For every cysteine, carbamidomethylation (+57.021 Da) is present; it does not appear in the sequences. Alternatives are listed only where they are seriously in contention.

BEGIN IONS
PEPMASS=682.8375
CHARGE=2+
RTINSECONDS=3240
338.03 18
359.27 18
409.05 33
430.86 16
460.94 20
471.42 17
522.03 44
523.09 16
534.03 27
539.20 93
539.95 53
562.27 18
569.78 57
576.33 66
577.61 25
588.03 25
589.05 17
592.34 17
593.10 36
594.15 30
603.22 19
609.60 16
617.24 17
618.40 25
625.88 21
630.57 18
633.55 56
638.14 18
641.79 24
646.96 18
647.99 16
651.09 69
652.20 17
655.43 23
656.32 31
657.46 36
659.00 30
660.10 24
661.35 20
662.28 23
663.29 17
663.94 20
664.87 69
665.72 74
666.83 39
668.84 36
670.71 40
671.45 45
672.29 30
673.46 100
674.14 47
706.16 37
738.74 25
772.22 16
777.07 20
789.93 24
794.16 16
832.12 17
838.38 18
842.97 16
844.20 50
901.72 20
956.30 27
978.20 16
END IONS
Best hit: YGGM[Oxidation]YALALAYR 99%
Modifications: oxidation on M4
Elemental formula: C63H93N15O17S
Error: +0.7 ppm
Share of listed intensity explained: 19%
Bond coverage: 6 of 11
Measured neutral mass: 1363.660 Da
Ions assigned: 338.03 (y2+); 409.05 (y3+); 522.03 (y4+); 593.10 (y5+); 706.16 (y6+); 588.03 (b5+); 659.00 (b6+); 772.22 (b7+); 956.30 (b9+); 673.46 (parent-H2O++); 523.09 (y4+ 13C)

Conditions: Proteins were subjected to digestion with trypsin. MS/MS fragmentation: CID. Fragment tolerance: 0.5 m/z.